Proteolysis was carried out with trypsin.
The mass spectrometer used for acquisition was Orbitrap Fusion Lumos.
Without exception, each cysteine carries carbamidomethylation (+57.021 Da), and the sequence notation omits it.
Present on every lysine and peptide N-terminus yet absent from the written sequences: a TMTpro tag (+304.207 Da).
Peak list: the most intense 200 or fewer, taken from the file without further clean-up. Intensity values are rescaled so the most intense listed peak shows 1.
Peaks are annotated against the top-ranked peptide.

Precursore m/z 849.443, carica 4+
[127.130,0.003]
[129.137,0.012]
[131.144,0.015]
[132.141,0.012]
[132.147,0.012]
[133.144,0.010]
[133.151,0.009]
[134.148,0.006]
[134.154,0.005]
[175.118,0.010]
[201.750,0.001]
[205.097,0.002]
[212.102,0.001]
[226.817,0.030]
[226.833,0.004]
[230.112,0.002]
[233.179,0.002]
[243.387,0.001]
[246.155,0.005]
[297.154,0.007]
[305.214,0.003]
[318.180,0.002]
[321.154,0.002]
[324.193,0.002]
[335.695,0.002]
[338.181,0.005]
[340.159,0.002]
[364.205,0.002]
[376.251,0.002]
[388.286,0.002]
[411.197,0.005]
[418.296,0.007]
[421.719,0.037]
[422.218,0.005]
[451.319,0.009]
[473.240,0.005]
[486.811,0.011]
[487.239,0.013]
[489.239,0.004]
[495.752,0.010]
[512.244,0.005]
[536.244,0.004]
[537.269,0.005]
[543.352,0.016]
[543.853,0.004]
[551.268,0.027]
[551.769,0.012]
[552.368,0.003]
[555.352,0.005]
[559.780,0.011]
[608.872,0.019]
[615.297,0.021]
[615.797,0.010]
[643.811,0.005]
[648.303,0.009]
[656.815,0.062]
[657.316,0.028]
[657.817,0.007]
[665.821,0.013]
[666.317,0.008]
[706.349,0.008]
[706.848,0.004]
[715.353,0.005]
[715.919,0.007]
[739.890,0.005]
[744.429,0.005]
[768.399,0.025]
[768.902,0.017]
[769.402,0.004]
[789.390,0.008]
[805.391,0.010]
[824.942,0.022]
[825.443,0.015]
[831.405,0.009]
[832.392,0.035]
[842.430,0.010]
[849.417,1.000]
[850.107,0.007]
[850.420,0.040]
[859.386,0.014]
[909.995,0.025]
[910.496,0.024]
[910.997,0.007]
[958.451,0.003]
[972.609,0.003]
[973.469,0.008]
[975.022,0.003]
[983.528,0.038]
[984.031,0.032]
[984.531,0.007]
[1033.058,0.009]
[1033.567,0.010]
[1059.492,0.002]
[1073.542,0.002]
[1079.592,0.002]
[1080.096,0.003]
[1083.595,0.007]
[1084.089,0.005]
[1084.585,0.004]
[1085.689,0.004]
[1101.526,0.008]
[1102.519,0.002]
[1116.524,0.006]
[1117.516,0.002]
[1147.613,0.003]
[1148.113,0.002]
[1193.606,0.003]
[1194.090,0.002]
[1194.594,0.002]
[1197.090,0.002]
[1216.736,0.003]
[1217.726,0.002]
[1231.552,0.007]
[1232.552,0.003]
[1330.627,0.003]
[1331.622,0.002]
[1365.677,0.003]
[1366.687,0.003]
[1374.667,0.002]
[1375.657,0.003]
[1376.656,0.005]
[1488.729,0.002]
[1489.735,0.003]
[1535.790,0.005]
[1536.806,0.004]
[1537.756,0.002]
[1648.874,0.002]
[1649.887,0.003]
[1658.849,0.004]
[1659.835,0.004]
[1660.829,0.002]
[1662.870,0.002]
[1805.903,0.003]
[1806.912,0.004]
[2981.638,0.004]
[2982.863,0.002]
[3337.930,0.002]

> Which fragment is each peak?
- 451.319: y1 +K
- 1365.677: y8
- 739.890: y9(2+) +I
- 1535.790: y10 +G
- 768.399: y10(2+)
- 1648.874: y11 +L
- 824.942: y11(2+)
- 909.995: y13(2+) +GI
- 983.528: y14(2+) +F
- 1033.058: y15(2+) +V
- 1083.595: y16(2+) +T
- 1147.613: y17(2+) +Q
- 418.296: b1 +I
- 555.352: b2 +H
- 335.695: b3(2+) +N[+0.9840]
- 364.205: b4(2+) +G
- 842.430: b5 +D
- 421.719: b5(2+)
- 973.469: b6 +M
- 487.239: b6(2+)
- 1101.526: b7 +Q
- 551.268: b7(2+)
- 615.297: b8(2+) +Q
- 1330.627: b9 +T
- 665.821: b9(2+)
- 715.353: b10(2+) +V
- 975.022: y14-NH3(2+)
- 656.815: b9-H2O(2+)
- 706.349: b10-H2O(2+)
- 205.097: int FG
- 212.102: int QT-H2O
- 230.112: int QT
- 318.180: int FGI
- 305.214: cleaved tag
- 127.130: reporter ion
- 129.137: reporter ion
- 131.144: reporter ion
- 132.141: reporter ion
- 132.147: reporter ion
- 133.144: reporter ion
- 133.151: reporter ion
- 134.148: reporter ion
- 134.154: reporter ion
- 422.218: b5(2+) isotope
- 551.769: b7(2+) isotope
- 615.797: b8(2+) isotope
- 657.316: b9-H2O(2+) isotope
- 657.817: b9-H2O(2+) 2nd isotope
- 666.317: b9(2+) isotope
- 706.848: b10-H2O(2+) isotope
- 768.902: y10(2+) isotope
- 769.402: y10(2+) 2nd isotope
- 825.443: y11(2+) isotope
- 910.496: y13(2+) isotope
- 910.997: y13(2+) 2nd isotope
- 984.031: y14(2+) isotope
- 984.531: y14(2+) 2nd isotope
- 1033.567: y15(2+) isotope
- 1084.089: y16(2+) isotope
- 1084.585: y16(2+) 2nd isotope
- 1148.113: y17(2+) isotope
- 1331.622: b9 isotope
- 1366.687: y8 isotope
- 1536.806: y10 isotope
- 1649.887: y11 isotope

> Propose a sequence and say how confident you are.
1. IHN[+0.9840]GDMQQTVFGILGINEEEQREK, 98%

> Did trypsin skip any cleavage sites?
Count: 1. Location: after R22.